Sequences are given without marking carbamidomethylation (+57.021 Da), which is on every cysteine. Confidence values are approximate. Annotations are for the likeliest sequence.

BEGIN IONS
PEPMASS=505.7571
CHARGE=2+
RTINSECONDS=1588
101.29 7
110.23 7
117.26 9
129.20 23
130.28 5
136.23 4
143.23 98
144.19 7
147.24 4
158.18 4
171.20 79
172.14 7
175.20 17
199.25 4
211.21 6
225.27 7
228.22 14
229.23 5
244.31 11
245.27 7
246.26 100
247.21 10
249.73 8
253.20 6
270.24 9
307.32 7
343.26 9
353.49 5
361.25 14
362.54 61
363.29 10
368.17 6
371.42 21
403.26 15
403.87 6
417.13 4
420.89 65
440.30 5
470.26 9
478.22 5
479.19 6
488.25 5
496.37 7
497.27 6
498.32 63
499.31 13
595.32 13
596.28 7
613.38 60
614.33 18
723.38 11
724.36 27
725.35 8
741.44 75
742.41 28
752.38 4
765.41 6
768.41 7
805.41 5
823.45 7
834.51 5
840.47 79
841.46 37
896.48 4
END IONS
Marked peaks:
175.20: y1 +R
246.26: y2 +A
361.25: y3 +D
498.32: y4 +H
249.73: y4++
613.38: y5 +D
307.32: y5++
741.44: y6 +Q
371.42: y6++
840.47: y7 +V
420.89: y7++
470.26: y8++ +V
171.20: b2 +AV
270.24: b3 +V
765.41: b7
158.18: y1-NH3
228.22: y2-H2O
343.26: y3-H2O
595.32: y5-H2O
723.38: y6-H2O
724.36: y6-NH3
823.45: y7-NH3
496.37: b5-NH3
143.23: a2
110.23: immonium H
499.31: y4 13C
614.33: y5 13C
725.35: y6-NH3 13C
742.41: y6 13C
841.46: y7 13C
Best match: AVVQDHDAR
Chance of being right: 99%
Modifications: none
Formula: C41H67N15O15
Explained intensity: 76%
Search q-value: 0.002
From protein: RNA-editing substrate-binding complex 6 protein domain-containing protein (Tb05.26K5.120, Q57ZX7)
Species: Trypanosoma brucei
Termini: one end was not made by the enzyme
Residues the ladder does not order: none

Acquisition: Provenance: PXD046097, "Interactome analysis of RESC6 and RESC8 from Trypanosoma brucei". The sample analysed here came from Trypanosoma brucei. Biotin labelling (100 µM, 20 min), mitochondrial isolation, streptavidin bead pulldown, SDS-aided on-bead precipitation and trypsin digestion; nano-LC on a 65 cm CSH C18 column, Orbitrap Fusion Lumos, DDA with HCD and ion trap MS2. Proteins were digested with trypsin. Fragmentation by HCD; spectra measured on Orbitrap Fusion Lumos. Fragment m/z values are accurate only to about 0.5.